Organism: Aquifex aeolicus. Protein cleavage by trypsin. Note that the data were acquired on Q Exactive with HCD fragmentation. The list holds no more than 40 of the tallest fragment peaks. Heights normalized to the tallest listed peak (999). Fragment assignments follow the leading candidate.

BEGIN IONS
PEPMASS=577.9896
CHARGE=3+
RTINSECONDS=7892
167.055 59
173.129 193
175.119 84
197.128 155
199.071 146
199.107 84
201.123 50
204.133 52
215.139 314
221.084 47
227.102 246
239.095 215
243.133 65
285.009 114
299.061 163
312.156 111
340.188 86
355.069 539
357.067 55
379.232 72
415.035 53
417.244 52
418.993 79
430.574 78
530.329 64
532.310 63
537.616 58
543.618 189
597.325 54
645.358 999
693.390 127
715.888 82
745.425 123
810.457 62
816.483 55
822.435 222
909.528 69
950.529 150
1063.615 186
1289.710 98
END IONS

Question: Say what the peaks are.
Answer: 175.119 (y1), 417.244 (y3), 530.329 (y4), 693.390 (y5), 822.435 (y6), 950.529 (y7), 1063.615 (y8), 532.310 (y8^2), 1289.710 (y10), 645.358 (y10^2), 243.133 (b2), 312.156 (b3-H2O), 215.139 (a2), 173.129 (IS-CO internal), 199.107 (PE-CO internal), 201.123 (IS internal), 227.102 (PE internal), 340.188 (IPE internal), 597.325 (PELKE internal)

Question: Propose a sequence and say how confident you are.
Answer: EISIPELKEYLLER (0.99)